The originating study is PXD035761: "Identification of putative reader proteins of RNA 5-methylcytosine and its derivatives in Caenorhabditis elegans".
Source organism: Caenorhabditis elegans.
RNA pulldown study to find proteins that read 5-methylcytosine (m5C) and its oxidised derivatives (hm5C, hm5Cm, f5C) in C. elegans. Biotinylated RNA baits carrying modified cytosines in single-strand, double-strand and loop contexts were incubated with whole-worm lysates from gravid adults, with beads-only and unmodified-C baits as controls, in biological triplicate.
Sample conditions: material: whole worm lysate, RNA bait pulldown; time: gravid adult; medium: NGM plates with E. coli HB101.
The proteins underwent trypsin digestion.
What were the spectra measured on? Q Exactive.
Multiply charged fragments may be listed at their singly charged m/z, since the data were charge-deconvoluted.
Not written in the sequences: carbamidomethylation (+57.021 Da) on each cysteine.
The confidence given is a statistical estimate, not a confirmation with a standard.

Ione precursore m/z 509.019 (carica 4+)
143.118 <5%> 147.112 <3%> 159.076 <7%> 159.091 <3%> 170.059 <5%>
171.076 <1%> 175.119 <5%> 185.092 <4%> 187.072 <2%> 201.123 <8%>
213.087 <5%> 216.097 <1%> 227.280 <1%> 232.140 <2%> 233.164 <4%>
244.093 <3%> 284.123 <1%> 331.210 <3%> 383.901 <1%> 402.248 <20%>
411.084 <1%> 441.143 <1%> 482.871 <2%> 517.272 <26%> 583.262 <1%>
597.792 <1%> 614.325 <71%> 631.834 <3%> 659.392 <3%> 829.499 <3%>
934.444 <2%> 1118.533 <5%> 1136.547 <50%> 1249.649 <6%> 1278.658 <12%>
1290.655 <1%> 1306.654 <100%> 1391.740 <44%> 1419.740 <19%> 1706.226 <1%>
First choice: FGRFDREIDIGIPDAVGR - 0.99
Modified residues: none; Calculated mass: 2032.0490 Da; Matched intensity: 86%; Measured neutral mass: 2032.047 Da
Peak assignments:
143.118 <5%>[?] 147.112 <3%>[?] 159.076 <7%>[int. DA-CO] 159.091 <3%>[?] 170.059 <5%>[?]
171.076 <1%>[?] 175.119 <5%>[y1] 185.092 <4%>[int. PD-CO] 187.072 <2%>[int. DA] 201.123 <8%>[?]
213.087 <5%>[int. PD] 216.097 <1%>[?] 227.280 <1%>[?] 232.140 <2%>[y2] 233.164 <4%>[?]
244.093 <3%>[?] 284.123 <1%>[int. PDA] 331.210 <3%>[y3] 383.901 <1%>[?] 402.248 <20%>[y4]
411.084 <1%>[?] 441.143 <1%>[?] 482.871 <2%>[?] 517.272 <26%>[y5] 583.262 <1%>[?]
597.792 <1%>[?] 614.325 <71%>[y6] 631.834 <3%>[?] 659.392 <3%>[?] 829.499 <3%>[?]
934.444 <2%>[?] 1118.533 <5%>[b9-H2O] 1136.547 <50%>[b9] 1249.649 <6%>[?] 1278.658 <12%>[a11]
1290.655 <1%>[?] 1306.654 <100%>[b11] 1391.740 <44%>[a12] 1419.740 <19%>[b12] 1706.226 <1%>[?]